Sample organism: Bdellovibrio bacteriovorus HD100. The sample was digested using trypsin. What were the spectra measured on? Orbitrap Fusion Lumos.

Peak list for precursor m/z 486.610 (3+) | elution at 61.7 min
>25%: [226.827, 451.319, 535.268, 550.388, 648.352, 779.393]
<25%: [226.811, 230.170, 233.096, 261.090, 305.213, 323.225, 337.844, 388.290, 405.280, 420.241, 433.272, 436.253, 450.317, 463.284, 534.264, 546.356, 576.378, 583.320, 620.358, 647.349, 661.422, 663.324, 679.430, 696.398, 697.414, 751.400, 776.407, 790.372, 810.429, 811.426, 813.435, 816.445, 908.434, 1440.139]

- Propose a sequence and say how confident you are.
  (+304.21)-DDIMEVK(+304.21)
Confidence: 0.99

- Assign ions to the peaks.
  y1: 451.319
y2: 550.388
y3: 679.430
b1: 420.241
b2: 535.268
b3: 648.352
b4: 779.393
b5: 908.434
y3-18: 661.422
a3: 620.358
a4: 751.400
internal ME-28: 233.096
internal ME: 261.090
intact tag: 305.213

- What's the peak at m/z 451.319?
  That's y1 at m/z 451.319, in other words the last residue (K), charge 1+.

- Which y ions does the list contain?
  y1, y2 and y3.

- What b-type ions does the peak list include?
  b1, b2, b3, b4 and b5.

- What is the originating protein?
  S1 motif domain-containing protein (Bd0954, Q6MPA5), residues 638 to 644.